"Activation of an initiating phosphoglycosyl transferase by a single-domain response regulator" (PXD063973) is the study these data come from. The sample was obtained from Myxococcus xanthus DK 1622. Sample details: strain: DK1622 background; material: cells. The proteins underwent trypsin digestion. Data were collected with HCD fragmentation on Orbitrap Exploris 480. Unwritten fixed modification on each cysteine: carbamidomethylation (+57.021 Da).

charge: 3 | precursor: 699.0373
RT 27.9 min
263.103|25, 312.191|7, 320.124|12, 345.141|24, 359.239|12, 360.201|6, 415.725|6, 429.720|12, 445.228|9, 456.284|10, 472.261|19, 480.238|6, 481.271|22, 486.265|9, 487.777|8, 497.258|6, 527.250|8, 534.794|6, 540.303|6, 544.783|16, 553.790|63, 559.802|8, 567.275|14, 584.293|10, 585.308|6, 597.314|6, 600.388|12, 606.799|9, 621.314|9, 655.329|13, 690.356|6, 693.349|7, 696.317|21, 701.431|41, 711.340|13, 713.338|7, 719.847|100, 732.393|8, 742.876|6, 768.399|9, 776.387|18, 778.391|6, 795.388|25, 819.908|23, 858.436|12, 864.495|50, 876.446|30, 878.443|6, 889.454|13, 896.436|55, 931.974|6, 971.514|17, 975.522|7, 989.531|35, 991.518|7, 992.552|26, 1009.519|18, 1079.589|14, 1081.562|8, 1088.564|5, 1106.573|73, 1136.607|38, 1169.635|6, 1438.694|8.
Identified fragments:
- 312.191: internal PLT
- 429.720: b7-18(2+)
- 486.265: b8-18(2+)
- 534.794: b9-18(2+)
- 540.303: internal PLTVE
- 544.783: y9-18(2+)
- 553.790: y9(2+)
- 567.275: y4
- 696.317: y5
- 795.388: y6
- 858.436: b7-18
- 876.446: b7
- 896.436: y7
- 971.514: b8-18
- 989.531: b8
- 991.518: y8-18
- 1009.519: y8
- 1088.564: y9-18
- 1106.573: y9
Call: EKKDIDFLPLTVEYQEK (90%)
Modified residues: none; Chemical formula: C96H151N21O31; Monoisotopic mass: 2094.0885 Da; Mass error: +0.8 ppm; Cleavages seen: 7 of 16; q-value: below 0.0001; Protein: Polyribonucleotide nucleotidyltransferase (pnp, Q1DAM1); Residues: 46-62; Neutral mass: 2094.090 Da
Another precursor seems to contribute: SEQLSLPEMANQLASHGQR (3+), giving b3 345.141, y3 360.201, y4 497.258, y5 584.293, y6 655.329, y13 1438.694